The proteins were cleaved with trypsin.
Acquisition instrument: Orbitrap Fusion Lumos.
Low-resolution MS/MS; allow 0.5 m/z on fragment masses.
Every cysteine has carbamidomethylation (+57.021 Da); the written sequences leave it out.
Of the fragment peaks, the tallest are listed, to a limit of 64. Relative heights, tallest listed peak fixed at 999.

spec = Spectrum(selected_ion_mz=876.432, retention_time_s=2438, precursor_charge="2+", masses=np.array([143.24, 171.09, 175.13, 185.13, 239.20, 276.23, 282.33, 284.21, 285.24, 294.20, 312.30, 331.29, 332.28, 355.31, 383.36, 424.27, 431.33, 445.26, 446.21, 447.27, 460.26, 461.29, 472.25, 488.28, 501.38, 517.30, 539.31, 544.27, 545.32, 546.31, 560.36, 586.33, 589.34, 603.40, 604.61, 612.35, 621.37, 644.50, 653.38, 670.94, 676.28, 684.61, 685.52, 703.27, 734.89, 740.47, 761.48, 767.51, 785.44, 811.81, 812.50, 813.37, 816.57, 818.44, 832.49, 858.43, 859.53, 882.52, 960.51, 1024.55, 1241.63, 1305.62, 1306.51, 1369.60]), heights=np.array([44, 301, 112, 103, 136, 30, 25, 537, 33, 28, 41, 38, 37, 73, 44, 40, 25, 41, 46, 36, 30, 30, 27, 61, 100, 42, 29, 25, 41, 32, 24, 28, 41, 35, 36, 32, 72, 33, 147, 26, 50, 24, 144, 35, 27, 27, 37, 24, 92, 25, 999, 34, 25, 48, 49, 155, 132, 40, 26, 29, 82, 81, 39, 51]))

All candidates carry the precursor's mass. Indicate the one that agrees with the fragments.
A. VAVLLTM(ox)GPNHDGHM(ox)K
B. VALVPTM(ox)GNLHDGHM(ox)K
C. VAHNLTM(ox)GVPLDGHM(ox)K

The answer is B.

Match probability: 0.99
Fragment annotation: 284.21 is b3; 171.09 is b2; 685.52 is y12++; 785.44 is b8; 355.31 is a4; 488.28 is y4; 1369.60 is y12; 383.36 is b4; 143.24 is a2; 882.52 is b9-NH3; 603.40 is y5; 276.23 is y2-H2O; 1024.55 is y9; 294.20 is y2; 734.89 is y13++; 740.47 is y6; 431.33 is y3; 767.51 is b8-H2O